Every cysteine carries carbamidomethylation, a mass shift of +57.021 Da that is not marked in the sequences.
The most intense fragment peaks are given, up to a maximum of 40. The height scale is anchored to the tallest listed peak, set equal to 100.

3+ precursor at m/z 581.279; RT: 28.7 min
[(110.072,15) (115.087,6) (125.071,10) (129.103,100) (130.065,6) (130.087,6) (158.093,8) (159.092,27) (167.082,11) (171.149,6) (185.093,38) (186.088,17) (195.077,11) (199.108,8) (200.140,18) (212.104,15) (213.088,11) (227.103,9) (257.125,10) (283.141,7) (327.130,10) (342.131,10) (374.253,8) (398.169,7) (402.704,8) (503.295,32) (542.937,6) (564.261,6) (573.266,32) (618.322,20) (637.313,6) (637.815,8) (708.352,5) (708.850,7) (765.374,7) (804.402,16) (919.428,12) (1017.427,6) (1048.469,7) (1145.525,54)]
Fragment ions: 374.253 = y_3; 503.295 = y_4; 618.322 = y_5; 804.402 = y_6; 402.704 = y_6²⁺; 919.428 = y_7; 1048.469 = y_8; 1145.525 = y_9; 573.266 = y_9²⁺; 637.313 = y_10²⁺; 708.352 = y_12²⁺; 765.374 = y_13²⁺; 542.937 = y_14³⁺; 213.088 = b_2; 327.130 = b_3; 398.169 = b_4; 129.103 = y_1-H2O; 130.087 = y_1-NH3; 200.140 = y_2-H2O; 564.261 = y_9-H2O²⁺; 195.077 = b_2-H2O; 185.093 = a_2; 158.093 = NA-CO internal; 186.088 = NA internal; 199.108 = PE-CO internal; 212.104 = PN internal; 227.103 = PE internal; 257.125 = NAA internal; 283.141 = PNA internal; 342.131 = PED internal; 159.092 = imm. W; 637.815 = y_10²⁺ iso1; 708.850 = y_12²⁺ iso1
Proposed sequence: DPNAAKPEDWDERAK
Assignment confidence: 99%
Mods: none
Monoisotopic mass: 1740.8067 Da
Intensity explained: 90%
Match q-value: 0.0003
Measured neutral mass: 1740.815 Da
Order not shown by the fragments: R13-K15

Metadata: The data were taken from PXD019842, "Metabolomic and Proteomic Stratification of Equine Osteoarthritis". Origin (species): Equus caballus. For digestion, trypsin was used. These spectra were measured on Q Exactive.